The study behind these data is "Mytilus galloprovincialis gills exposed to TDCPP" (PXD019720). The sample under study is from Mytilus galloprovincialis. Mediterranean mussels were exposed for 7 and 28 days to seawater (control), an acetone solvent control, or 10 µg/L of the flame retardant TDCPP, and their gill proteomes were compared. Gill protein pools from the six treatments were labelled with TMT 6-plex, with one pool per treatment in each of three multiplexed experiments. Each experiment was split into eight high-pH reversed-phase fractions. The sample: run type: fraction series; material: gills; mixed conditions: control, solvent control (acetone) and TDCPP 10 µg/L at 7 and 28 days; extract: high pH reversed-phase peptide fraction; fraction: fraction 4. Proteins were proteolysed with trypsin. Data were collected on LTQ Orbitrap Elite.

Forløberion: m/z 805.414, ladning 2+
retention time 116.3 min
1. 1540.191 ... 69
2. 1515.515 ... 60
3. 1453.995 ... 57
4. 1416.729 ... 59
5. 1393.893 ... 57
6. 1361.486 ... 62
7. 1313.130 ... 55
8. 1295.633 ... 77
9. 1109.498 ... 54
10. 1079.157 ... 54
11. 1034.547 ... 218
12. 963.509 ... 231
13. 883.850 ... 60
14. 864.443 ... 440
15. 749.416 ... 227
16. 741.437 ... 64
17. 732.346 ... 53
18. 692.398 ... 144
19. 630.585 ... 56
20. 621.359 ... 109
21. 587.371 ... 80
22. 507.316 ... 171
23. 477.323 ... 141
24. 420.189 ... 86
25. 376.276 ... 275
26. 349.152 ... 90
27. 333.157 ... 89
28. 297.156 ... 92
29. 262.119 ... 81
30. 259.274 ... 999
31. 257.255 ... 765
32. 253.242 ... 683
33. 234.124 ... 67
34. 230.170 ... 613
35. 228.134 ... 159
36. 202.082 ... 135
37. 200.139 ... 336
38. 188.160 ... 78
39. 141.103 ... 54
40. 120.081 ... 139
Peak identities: 120.081: imm F; 200.139: a2; 228.134: b2; 230.170: tag ion; 297.156: b3-H2O; 333.157: internal NFA; 349.152: internal SNF; 376.276: y1; 420.189: internal SNFA; 507.316: y2; 621.359: y3; 692.398: y4; 749.416: y5; 864.443: y6; 963.509: y7; 1034.547: y8
Hits:
- NLSNFAVDGANMK[TMT6plex]	99%
Modifications: a TMT 6/10/11-plex tag on K13
Elemental formula: C66[13C]4H113N18[15N]O22S
Share of listed intensity explained: 47%
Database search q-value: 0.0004